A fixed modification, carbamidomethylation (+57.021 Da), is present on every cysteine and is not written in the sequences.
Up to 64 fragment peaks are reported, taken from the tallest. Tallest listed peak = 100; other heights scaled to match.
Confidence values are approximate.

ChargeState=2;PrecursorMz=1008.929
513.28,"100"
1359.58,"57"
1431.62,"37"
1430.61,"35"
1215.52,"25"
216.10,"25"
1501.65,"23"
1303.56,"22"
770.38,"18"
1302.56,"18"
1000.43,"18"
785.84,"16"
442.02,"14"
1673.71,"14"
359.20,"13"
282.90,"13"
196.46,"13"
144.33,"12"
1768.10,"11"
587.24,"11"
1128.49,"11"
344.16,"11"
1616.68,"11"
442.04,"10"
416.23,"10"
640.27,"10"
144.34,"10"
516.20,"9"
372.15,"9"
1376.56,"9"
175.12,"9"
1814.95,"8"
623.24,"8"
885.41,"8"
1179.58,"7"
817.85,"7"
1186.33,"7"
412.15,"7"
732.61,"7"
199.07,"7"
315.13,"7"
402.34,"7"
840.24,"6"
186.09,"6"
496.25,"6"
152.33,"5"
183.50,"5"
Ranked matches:
1. SQQGDAAGSSQDDEQPGPSR [99%]
Elemental formula: C77H121N27O37
Calculated monoisotopic mass: 2015.8417 Da
Share of listed intensity explained: 74%
Cleavages seen: 16 of 19
From protein: RNA polymerase II subunit A C-terminal domain phosphatase (CTDP1, A0A671TIJ7)
Peak assignments:
175.12 y1+
359.20 y3+
416.23 y4+
513.28 y5+
770.38 y7+
885.41 y8+
1000.43 y9+
1128.49 y10+
1215.52 y11+
1302.56 y12+
1359.58 y13+
1430.61 y14+
1501.65 y15+
1616.68 y16+
1673.71 y17+
216.10 b2+
344.16 b3+
516.20 b5+
587.24 b6+
496.25 y5-NH3+
199.07 b2-NH3+
640.27 b7-H2O+
186.09 int(QG)
315.13 int(GDAA)
372.15 int(QGDA)
1303.56 y12+ isotope
1431.62 y14+ isotope

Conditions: Species: Sparus aurata. Sample conditions: material: skin mucus; treatment: repeated net-handling. The peptides result from digestion with trypsin. Spectra from Q Exactive.